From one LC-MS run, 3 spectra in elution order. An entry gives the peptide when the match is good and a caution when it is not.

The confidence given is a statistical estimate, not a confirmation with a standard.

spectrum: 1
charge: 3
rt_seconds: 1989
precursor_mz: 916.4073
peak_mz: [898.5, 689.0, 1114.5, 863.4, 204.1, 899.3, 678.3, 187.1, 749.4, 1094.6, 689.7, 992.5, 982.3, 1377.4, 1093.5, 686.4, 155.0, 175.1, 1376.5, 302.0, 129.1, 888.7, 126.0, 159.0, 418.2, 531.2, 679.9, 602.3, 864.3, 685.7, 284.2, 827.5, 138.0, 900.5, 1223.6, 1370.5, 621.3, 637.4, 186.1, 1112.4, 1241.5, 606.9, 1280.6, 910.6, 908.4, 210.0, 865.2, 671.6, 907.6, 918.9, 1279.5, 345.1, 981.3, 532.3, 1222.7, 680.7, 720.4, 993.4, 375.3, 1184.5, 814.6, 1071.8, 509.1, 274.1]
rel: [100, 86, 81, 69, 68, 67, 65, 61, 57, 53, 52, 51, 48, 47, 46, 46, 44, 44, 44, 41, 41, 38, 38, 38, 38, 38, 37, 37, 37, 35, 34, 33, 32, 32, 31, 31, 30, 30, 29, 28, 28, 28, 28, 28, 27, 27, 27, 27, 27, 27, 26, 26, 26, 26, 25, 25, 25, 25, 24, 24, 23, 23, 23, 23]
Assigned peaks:
a(2)	159.0
y(1)	175.1
b(2)	187.1
a(3)	274.1
b(3)	302.0
y(6)++	375.3
y(3)	418.2
b(14)+++	509.1
y(4)	531.2
b(11)++	621.3
y(5)	678.3
b(12)++	685.7
y(12)++	689.0
y(6)	749.4
b(15)++	827.5
b(9)-H2O	981.3
b(9)-NH3	982.3
y(8)	992.5
y(8) 13C	993.4
y(18)++	1071.8
y(9)	1093.5
b(10)	1112.4
y(21)++ or b(11)-H2O	1223.6
b(11)	1241.5
y(11)	1279.5
y(22)++	1280.6
b(12)	1370.5
y(12)	1376.5
y(12) 13C	1377.4
Proposed peptide: GEDSSEEKHLEEPGETQN[+0.9840]AFLNER picked at isotope +1
Estimated probability: 65%
Other possibilities: GEDSSEEKHLEEPGETQ[+0.9840]NAFLNER picked at isotope +1 (20%)
Protein's organism: Homo sapiens

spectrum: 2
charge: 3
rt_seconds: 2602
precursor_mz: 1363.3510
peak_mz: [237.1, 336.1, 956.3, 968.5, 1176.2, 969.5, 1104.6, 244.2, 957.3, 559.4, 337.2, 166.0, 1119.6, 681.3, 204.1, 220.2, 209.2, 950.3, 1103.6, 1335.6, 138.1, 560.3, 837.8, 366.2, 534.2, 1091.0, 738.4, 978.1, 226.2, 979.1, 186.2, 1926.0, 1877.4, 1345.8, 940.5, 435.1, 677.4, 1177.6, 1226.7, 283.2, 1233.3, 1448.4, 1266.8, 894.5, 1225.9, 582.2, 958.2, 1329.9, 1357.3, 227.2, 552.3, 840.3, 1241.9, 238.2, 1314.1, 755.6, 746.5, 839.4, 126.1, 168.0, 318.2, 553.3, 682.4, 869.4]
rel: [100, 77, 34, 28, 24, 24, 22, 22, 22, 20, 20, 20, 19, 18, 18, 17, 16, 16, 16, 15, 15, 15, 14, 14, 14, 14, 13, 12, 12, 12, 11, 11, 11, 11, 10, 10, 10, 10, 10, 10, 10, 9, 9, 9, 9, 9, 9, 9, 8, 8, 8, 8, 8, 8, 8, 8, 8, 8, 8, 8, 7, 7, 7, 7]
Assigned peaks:
a(2)	209.2
b(2)	237.1
b(3)-H2O	318.2
b(3)	336.1
b(5)-H2O	534.2
b(5)	552.3
y(5)	560.3
b(6)	681.3
b(6) 13C	682.4
b(7)	738.4
b(14)++	755.6
y(16)++ or b(24)+++	837.8
b(8)	839.4
b(16)++	869.4
y(17)++	894.5
b(9)-H2O	950.3
b(9)	968.5
y(21)++	1091.0
y(10)	1104.6
y(22)++	1119.6
y(23)++	1176.2
y(24)++	1225.9
p-H2O+++	1357.3
y(37)++	1926.0
Proposed peptide: VHVSEEGTEPEAMLQVLGPKPALPAGTEDTAKEDAAN[+0.9840]RK picked at isotope +1
Estimated probability: 90%
Monoisotopic mass: 4086.0216 Da
Protein's organism: Homo sapiens
Order taken from the database: V1-H2, S4-E5, P10-L14, P19-A22, L23-D29, T30-D34, A35-K39

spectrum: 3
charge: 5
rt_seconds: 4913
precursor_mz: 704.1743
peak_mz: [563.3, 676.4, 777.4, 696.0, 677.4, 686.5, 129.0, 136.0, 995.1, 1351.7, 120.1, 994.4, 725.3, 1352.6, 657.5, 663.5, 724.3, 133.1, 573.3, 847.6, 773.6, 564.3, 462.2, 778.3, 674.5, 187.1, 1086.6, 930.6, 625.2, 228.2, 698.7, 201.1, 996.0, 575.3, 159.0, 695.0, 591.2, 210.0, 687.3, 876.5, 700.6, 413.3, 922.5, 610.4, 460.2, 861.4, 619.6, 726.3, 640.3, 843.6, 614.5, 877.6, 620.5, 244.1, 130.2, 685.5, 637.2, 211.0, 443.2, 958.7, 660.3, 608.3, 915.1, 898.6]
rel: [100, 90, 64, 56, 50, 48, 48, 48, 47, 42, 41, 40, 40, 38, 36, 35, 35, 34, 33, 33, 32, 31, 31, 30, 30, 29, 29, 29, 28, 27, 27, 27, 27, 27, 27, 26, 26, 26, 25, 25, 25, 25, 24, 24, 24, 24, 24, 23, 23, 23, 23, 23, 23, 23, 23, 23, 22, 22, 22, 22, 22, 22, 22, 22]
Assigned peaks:
F immonium	120.1
y(4)	462.2
y(5)	563.3
y(5) 13C	564.3
b(18)+++	663.5
y(6)	676.4
y(6) 13C	677.4
p-H2O^5	700.6
b(14)++	773.6
y(7)	777.4
y(7) 13C	778.3
a(8)	861.4
y(8)	876.5
b(18)++	994.4
b(20)++	1086.6
b(12)	1351.7
b(12) 13C	1352.6
Proposed peptide: SGNTFRPEVHLLPPPSEELALNELVTLTCLAR
Estimated probability: 90%
Monoisotopic mass: 3515.8446 Da
Order taken from the database: S1-L12, P15-E18, L19-A20, L21-L24, C29-R32

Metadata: Taxon: Homo sapiens. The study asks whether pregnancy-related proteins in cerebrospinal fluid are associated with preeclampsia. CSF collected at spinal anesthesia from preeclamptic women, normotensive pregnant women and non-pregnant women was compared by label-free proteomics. Experimental condition: material: cerebrospinal fluid. The sample was digested using trypsin. Instrument = Orbitrap Fusion Lumos; fragmentation = HCD. The fragment scans are low resolution (about ±0.5 m/z).